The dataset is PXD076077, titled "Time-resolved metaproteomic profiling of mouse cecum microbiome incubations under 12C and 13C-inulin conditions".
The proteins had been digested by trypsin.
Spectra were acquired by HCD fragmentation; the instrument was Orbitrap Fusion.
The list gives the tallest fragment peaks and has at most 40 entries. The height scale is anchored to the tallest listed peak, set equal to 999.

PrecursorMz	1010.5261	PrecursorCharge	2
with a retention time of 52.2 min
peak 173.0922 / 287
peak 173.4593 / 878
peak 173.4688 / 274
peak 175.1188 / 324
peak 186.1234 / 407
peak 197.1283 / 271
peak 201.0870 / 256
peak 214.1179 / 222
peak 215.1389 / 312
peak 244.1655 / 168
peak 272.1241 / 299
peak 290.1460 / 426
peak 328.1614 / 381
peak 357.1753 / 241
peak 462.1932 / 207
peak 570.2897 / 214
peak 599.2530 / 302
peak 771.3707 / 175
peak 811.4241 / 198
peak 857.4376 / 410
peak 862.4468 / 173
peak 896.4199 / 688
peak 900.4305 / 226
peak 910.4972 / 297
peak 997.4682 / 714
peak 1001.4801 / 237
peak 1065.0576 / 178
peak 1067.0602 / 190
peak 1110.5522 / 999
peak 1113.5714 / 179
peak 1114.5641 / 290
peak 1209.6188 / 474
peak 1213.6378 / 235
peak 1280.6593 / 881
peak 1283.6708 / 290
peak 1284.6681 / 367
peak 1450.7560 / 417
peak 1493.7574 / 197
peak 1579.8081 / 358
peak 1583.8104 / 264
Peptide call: NVGGIEGLAVITPTVHGDDR
Estimated probability: 0.99
Chemical formula: C86H142N26O30 | Theoretical neutral mass: 2019.0385 Da | Error: -0.4 ppm | Share of listed intensity explained: 63%
Assigned peaks: y1 at 175.1188, a2 at 186.1234, internal IT-H2O at 197.1283, b2 at 214.1179, internal IT at 215.1389, y2 at 290.1460, b4 at 328.1614, internal GGIE at 357.1753, y4 at 462.1932, b6 at 570.2897, y5 at 599.2530, b9 at 811.4241, b18-NH3(2+) at 857.4376, y8 at 896.4199, b10 at 910.4972, y9 at 997.4682, y10 at 1110.5522, y11 at 1209.6188, y12 at 1280.6593, y14 at 1450.7560, y15 at 1579.8081